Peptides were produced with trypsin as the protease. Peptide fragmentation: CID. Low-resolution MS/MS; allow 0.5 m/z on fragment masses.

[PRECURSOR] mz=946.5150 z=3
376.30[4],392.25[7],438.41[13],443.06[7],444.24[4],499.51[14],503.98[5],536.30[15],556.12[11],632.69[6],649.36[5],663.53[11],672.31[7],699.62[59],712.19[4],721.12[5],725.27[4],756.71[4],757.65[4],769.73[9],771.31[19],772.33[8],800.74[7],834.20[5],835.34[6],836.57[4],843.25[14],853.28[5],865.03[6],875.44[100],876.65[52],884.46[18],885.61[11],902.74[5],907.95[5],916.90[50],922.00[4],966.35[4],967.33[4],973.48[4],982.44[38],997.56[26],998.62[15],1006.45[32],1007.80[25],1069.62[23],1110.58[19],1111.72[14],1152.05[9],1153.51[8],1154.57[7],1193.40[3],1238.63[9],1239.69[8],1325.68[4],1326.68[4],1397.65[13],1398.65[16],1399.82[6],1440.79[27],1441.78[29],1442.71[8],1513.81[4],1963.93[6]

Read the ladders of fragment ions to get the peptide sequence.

The precursor's neutral mass is 2836.523 Da, given m/z 946.5150 and charge 3+.

Take water plus a proton (19.018) as the start and read the y series from the C-terminus:
y1 376.30: +357.28 = K(+229.16)
y2 536.30: +160.00 = C(+57.02)
y3 649.36: +113.06 = L/I
y5 875.44: +226.08 = a gap that could be E + P, or L/I + L/I
y6 1006.45: +131.01 = M
y7 1153.51: +147.06 = F
y9 1397.65: +244.14 = a gap that could be D + E, or F + P, or L/I + M, or M(+15.99) + P
What remains between the final y ion and the whole peptide (MH+)? 1439.88 = a gap, not read here

b series, reading in from the N-terminus, initial value a proton (1.007):
b? 672.31: +671.30 = a gap, not read here
b? 771.31: +99.00 = V
b? 884.46: +113.15 = L/I
b? 997.56: +113.10 = L/I
b? 1110.58: +113.02 = L/I
b? 1238.63: +128.05 = Q
b? 1325.68: +87.05 = S
b? 1440.79: +115.11 = D

Partial sequence: [gap 671.30]VLLLQSD[gap 244.14]FM[gap 226.08]LC(cam)K(tmt). Any L could be I.

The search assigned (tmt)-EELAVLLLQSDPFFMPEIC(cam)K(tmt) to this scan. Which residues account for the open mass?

(tmt)-EELA weighs 671.369, for the gap of 671.30.
PF weighs 244.121, for the gap of 244.14.
PE weighs 226.095, for the gap of 226.08.
Whole peptide: calculated 2836.516 Da, measured 2836.523.

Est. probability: 99%
Fragment matches: y1 at 376.30, y5^2 at 438.41, b7^2 at 499.51, y2 at 536.30, y3 at 649.36, b10^2 at 663.53, b4 at 672.31, y9^2 at 699.62, b11^2 at 721.12, y10^2 at 756.71, b12^2 at 769.73, b5 at 771.31, b5 iso1 at 772.33, b13^2 at 843.25, y5 at 875.44, b6 at 884.46, b6 iso1 at 885.61, b14^2 at 916.90, b15^2 at 982.44, b7 at 997.56, b7 iso1 at 998.62, y6 at 1006.45, b8 at 1110.58, b8 iso1 at 1111.72, b18^2 at 1152.05, y7 at 1153.51, y7 iso1 at 1154.57, b9 at 1238.63, b9 iso1 at 1239.69, b10 at 1325.68, b10 iso1 at 1326.68, y9 at 1397.65, b11 at 1440.79, b11 iso1 at 1441.78